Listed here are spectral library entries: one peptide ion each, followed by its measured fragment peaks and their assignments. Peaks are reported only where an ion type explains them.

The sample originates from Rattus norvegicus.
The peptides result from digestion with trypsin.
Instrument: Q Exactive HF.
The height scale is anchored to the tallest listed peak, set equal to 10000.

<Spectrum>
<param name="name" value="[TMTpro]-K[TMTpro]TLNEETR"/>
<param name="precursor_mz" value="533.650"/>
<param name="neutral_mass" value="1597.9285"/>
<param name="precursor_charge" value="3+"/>
<x>112.087 158.092 175.119 259.140 276.167 305.214 405.209 631.269 648.296 737.517 761.379 838.565 862.426 923.653 951.649 1065.692 1166.739 1194.734 1323.776 1598.936</x>
<rel>329 580 1852 409 3945 436 795 262 446 402 470 403 1196 236 535 947 429 1322 1818 10000</rel>
<assignment>"imm R-NH3" "y1-NH3" "y1" "y2-NH3" "y2" "intact tag" "y3" "y5-NH3" "y5" "b1" "y6" "b2" "y7" "a3" "b3" "b4" "a5" "b5" "b6" "p"</assignment>
</Spectrum>
Confidence: near certain

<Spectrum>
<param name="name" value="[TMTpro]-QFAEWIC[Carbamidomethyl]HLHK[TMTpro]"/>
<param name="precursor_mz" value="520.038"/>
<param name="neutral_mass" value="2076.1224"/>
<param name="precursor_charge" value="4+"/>
<x>110.071 120.081 159.092 201.087 223.155 251.150 270.102 288.134 298.097 298.118 305.214 316.129 405.278 411.181 433.273 451.320 524.265 552.346 563.315 580.341 588.379 597.260 623.383 651.378 701.463 752.426 780.421 838.521 966.501 981.527 998.552 1111.636 1280.689 1297.715 1408.747 1426.758 1497.795</x>
<rel>1736 8882 3750 317 395 654 259 286 1171 260 1382 365 883 1465 10000 3350 294 1241 358 6699 6367 338 434 2747 2595 494 2969 1969 391 473 3960 2661 677 2622 1429 1619 646</rel>
<assignment>"imm H" "imm F" "imm W" "AE internal" "HL-CO internal" "HL internal" "C[Carbamidomethyl]H-CO internal" "EW-CO internal" "C[Carbamidomethyl]H internal" "EW-H2O internal" "intact tag" "EW internal" "a1" "IC[Carbamidomethyl]H internal" "b1" "y1" "IC[Carbamidomethyl]HL internal" "a2" "b2-NH3" "b2" "y2" "WIC[Carbamidomethyl]H internal" "a3" "b3" "y3" "a4" "b4" "y4" "b5" "y5-NH3" "y5" "y6" "y7-NH3" "y7" "y8-H2O" "y8" "y9"</assignment>
</Spectrum>
Confidence: near certain